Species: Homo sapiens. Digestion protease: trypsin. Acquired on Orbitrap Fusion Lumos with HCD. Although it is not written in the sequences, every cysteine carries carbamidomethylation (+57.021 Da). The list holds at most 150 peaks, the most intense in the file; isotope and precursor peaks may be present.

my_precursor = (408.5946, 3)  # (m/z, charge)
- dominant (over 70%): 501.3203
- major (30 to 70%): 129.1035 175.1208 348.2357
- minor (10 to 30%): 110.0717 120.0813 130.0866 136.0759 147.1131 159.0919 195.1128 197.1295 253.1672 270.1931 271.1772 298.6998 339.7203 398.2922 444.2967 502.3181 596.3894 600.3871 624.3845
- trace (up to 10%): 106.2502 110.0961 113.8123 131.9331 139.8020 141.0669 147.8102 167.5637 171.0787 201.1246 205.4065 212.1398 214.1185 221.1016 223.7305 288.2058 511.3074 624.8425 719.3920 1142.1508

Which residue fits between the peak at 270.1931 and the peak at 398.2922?
Here the gap is 128.0991, a match for lysine (K) with its residue mass of 128.0950.

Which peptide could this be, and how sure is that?
LRKPEVGGVIR
Estimated confidence: 99%

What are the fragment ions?
501.3203 y(5)
175.1208 y(1)
600.3871 y(6)
624.3845 b(5)
444.2967 y(4)
398.2922 b(3)
270.1931 b(2)
271.1772 y(2)-NH3
596.3894 a(5)
253.1672 b(2)-NH3
288.2058 y(2)
214.1185 internal-VGG
511.3074 internal-RKPE